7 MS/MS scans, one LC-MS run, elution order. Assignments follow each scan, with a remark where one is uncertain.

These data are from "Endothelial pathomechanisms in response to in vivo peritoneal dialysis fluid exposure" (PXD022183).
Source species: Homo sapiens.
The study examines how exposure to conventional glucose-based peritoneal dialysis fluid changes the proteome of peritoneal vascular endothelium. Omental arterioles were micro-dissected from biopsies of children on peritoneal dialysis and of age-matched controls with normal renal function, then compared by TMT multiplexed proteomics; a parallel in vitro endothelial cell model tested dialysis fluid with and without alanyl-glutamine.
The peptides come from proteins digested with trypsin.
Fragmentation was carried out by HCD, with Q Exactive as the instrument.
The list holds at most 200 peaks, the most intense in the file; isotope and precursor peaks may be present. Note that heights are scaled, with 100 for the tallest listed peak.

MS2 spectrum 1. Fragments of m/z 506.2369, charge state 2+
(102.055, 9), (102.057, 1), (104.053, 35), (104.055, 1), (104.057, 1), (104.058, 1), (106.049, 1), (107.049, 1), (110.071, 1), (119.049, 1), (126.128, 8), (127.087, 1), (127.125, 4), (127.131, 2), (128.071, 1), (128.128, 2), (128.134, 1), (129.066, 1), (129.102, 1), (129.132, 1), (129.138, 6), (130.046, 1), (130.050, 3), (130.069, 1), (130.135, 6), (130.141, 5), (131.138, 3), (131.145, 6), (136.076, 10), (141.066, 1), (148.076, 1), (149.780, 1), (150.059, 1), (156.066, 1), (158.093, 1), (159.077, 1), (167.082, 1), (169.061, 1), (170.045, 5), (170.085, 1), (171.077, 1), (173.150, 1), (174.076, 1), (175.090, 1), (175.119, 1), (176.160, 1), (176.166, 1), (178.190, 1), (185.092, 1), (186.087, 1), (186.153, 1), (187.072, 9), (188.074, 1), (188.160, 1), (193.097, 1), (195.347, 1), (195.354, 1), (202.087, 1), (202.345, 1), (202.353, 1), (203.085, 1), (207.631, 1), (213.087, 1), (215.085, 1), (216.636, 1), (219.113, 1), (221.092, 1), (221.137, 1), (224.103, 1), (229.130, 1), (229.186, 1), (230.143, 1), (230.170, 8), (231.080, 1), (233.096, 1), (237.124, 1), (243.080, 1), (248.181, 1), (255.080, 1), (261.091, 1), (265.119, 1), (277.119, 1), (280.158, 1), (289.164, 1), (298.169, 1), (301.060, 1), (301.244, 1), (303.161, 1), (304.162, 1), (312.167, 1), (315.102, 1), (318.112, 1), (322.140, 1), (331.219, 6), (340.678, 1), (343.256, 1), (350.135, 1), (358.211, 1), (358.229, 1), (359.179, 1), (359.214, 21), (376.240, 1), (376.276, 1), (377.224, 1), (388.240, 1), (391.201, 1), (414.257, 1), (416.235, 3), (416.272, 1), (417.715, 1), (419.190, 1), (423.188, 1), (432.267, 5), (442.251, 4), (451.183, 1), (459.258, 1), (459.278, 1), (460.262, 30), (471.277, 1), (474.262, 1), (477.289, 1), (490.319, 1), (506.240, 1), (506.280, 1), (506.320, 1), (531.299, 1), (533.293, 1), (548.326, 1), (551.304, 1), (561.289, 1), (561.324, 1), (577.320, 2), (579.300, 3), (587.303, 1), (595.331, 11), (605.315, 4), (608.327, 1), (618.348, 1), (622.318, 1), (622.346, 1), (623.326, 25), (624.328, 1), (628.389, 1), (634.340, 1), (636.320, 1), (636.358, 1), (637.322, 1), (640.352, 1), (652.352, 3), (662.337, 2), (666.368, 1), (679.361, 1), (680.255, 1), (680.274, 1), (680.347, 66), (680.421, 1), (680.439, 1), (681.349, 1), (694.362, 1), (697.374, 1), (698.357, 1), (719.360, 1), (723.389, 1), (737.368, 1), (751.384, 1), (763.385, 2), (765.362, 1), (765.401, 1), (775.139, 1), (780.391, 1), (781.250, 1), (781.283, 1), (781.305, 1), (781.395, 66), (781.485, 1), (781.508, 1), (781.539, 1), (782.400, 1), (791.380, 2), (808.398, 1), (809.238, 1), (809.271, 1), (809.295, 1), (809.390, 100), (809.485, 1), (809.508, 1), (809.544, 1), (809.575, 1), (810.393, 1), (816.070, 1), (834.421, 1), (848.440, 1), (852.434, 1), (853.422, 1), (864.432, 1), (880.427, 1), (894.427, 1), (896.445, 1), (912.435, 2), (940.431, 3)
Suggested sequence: unknown

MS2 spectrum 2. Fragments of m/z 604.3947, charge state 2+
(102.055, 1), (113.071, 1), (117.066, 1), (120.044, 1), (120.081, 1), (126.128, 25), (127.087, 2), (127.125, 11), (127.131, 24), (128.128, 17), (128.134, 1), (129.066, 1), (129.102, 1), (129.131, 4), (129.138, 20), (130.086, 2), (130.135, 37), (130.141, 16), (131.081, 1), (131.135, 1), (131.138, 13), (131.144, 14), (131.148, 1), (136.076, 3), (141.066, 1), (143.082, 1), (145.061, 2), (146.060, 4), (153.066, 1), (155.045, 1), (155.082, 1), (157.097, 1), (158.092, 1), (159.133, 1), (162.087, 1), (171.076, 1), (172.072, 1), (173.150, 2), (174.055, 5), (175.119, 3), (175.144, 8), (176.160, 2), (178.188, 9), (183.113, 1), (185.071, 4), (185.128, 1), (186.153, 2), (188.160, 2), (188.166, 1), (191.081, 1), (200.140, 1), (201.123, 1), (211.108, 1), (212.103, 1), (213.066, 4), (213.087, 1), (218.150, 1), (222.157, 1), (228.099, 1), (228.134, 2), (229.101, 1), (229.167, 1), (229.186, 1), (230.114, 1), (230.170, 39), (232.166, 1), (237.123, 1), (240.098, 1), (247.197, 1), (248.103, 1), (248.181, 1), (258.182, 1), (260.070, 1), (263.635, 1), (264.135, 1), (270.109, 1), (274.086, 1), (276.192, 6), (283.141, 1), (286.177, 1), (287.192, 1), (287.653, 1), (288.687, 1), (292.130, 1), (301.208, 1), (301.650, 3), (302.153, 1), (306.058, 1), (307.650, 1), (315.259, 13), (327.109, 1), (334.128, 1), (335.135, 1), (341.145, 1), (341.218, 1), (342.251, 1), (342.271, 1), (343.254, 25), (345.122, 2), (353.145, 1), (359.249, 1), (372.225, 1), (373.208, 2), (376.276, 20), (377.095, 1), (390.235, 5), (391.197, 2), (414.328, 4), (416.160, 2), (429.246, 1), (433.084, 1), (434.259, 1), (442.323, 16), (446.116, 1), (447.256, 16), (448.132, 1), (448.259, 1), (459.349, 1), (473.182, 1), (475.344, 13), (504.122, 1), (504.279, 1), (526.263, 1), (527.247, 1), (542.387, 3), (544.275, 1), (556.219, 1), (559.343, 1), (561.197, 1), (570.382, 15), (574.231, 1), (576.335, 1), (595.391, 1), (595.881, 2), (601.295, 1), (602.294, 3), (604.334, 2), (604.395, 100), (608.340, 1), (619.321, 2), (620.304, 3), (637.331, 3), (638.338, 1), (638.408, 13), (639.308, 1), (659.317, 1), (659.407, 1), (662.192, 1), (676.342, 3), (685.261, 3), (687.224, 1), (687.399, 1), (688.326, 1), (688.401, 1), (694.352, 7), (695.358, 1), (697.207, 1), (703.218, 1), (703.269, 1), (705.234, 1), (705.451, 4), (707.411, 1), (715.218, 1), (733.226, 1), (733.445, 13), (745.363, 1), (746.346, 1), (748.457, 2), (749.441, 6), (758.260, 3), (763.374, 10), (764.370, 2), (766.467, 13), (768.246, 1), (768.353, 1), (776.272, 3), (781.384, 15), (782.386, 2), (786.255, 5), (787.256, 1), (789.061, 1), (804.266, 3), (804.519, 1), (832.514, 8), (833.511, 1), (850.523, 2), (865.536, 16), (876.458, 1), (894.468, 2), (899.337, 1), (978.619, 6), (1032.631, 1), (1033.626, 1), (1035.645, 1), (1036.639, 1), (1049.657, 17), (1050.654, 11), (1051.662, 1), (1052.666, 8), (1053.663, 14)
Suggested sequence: none found

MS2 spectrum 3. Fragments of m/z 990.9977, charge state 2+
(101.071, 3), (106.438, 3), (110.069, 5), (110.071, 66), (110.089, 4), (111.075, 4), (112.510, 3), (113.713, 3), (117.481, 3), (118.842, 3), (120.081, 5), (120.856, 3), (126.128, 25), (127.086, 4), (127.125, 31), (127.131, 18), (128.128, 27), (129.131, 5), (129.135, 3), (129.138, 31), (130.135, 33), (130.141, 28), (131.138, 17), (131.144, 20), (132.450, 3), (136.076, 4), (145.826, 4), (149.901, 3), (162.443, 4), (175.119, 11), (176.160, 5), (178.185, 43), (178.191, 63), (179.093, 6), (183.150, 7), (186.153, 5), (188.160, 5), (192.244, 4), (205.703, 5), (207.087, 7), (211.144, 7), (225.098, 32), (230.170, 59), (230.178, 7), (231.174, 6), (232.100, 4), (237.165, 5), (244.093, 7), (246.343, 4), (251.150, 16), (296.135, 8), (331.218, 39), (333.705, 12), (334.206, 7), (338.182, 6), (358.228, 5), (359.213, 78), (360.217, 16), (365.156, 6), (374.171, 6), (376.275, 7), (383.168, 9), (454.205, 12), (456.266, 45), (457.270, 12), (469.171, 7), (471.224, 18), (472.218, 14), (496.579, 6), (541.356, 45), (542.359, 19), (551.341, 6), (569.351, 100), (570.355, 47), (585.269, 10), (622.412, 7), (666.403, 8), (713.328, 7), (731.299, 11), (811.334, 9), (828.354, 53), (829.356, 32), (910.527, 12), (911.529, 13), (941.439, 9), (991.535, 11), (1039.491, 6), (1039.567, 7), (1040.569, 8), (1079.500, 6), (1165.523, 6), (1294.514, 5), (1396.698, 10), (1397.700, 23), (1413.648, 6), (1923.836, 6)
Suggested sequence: [TMT6plex]-EPLPPFENQDIHSASA
Probability correct: 80%
Not ruled out: n/a
Assignments:
101.071 imm(Q)
110.071 imm(H)
111.075 imm(H) M+1
120.081 imm(F)
126.128 tag reporter
127.125 tag reporter
127.131 tag reporter
128.128 tag reporter
129.131 tag reporter
129.135 tag reporter
129.138 tag reporter
130.135 tag reporter
130.141 tag reporter
131.138 tag reporter
131.144 tag reporter
183.150 int PL-28
207.087 int HS-18
211.144 int PL
225.098 int HS
230.170 intact tag
231.174 intact tag M+1
244.093 int EN
251.150 int IH
296.135 int HSA
331.218 a1
338.182 int IHS
359.213 b1
360.217 b1 M+1
374.171 int PFE
383.168 int HSAS
454.205 y5-18
456.266 b2
457.270 b2 M+1
471.224 int PPFE
472.218 y5
541.356 a3
542.359 a3 M+1
551.341 b3-18
569.351 b3
570.355 b3 M+1
585.269 int PPFEN
666.403 b4
713.328 int PPFENQ
731.299 int PFENQD
910.527 b6
911.529 b6 M+1
1039.567 b7
1040.569 b7 M+1
1396.698 b10

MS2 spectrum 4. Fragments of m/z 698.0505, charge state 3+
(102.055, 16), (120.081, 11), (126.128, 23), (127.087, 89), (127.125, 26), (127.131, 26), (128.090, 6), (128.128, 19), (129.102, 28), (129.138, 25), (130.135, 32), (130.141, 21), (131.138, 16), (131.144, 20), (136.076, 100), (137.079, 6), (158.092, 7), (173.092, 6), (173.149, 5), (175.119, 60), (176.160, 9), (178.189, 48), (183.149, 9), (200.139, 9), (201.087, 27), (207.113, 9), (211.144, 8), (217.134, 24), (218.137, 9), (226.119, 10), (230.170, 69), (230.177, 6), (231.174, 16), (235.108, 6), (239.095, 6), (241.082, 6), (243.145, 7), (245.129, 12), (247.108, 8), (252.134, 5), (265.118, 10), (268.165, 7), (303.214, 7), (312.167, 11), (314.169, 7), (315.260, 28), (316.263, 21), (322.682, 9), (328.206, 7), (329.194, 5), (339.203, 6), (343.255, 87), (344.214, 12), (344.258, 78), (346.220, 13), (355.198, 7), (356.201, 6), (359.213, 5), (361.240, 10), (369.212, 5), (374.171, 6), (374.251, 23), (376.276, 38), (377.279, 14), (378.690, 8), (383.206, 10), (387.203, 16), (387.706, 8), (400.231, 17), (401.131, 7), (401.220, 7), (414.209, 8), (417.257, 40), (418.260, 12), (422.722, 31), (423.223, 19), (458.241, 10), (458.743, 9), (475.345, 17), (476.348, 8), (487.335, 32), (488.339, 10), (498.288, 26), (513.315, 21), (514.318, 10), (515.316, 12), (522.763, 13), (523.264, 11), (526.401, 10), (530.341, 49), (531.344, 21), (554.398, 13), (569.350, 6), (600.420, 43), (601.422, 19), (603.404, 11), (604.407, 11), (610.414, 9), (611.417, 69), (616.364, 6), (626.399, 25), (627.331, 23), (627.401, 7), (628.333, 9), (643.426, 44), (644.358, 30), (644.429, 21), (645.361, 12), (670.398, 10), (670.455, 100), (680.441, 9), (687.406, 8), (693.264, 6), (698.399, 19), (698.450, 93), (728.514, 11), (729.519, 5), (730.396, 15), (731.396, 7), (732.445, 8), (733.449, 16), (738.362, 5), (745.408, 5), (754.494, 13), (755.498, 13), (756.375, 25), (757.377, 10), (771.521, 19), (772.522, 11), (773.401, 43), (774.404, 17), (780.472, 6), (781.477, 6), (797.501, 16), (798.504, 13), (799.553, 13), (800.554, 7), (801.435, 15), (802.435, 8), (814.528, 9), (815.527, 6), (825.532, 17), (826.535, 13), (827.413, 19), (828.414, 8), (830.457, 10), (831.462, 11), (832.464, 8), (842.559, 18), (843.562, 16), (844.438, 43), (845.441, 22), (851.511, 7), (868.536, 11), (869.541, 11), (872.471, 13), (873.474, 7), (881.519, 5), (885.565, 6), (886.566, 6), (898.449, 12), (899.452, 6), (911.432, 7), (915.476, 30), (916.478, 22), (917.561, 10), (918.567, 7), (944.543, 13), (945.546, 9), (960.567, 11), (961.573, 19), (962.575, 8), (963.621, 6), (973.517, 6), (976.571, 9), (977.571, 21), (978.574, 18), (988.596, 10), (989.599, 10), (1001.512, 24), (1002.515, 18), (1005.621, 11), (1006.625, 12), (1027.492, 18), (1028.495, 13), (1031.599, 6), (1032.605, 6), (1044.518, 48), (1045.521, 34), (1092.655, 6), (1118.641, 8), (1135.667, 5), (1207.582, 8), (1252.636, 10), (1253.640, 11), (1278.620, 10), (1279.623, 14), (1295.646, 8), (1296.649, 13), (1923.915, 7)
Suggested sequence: no peptide assigned

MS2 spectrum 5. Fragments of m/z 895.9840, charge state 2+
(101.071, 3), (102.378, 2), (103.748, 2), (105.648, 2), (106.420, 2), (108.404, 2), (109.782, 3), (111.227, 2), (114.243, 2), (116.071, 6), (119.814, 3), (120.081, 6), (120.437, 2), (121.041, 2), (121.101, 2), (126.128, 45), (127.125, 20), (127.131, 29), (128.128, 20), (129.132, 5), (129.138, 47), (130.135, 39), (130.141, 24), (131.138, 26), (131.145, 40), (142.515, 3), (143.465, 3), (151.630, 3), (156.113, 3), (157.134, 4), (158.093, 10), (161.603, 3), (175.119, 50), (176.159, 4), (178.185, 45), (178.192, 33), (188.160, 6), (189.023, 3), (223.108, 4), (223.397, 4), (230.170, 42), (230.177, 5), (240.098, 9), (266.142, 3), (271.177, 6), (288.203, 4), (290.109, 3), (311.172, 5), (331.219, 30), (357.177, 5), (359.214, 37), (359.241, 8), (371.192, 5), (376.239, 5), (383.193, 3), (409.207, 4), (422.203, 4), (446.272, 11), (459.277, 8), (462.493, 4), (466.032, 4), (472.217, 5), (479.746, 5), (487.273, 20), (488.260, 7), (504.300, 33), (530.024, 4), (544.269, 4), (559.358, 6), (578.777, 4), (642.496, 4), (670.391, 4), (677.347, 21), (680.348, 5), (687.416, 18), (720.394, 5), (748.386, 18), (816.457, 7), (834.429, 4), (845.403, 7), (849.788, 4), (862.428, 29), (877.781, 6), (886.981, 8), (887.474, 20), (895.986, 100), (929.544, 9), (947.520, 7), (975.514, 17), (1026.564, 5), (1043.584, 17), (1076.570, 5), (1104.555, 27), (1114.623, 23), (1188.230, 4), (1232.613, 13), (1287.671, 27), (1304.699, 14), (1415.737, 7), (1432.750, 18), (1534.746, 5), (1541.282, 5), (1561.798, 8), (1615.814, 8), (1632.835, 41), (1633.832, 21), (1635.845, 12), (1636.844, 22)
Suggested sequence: none found

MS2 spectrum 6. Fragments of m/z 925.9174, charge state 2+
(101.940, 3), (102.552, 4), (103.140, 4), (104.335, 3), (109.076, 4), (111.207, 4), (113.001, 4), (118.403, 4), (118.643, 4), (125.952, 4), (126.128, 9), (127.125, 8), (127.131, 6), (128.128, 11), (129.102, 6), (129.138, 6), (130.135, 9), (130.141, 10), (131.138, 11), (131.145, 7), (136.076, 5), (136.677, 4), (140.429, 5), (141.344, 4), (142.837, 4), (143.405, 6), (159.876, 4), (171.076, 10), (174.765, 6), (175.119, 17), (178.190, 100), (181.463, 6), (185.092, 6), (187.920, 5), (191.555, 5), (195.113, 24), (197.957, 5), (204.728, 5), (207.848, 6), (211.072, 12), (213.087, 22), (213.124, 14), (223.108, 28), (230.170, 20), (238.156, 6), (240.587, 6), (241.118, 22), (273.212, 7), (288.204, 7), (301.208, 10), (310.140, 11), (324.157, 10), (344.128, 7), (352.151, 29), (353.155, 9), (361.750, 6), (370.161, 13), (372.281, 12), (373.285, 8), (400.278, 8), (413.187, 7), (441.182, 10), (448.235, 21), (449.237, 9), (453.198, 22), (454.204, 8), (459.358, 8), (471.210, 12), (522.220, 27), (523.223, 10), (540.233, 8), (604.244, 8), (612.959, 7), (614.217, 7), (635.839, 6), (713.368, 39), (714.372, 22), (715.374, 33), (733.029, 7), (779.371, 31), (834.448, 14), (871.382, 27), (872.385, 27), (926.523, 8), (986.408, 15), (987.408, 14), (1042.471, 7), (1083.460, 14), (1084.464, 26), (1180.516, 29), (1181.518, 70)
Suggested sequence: no reliable match

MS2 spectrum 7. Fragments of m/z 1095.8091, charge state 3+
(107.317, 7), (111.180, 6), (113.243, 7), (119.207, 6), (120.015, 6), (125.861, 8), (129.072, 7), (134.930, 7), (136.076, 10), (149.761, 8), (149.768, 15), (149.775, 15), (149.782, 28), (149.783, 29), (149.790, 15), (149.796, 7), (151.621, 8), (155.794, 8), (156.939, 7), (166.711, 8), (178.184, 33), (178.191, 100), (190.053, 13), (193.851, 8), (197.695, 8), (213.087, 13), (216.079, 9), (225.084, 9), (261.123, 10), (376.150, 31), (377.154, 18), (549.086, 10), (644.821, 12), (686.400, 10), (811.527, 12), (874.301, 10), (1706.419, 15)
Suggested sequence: not identified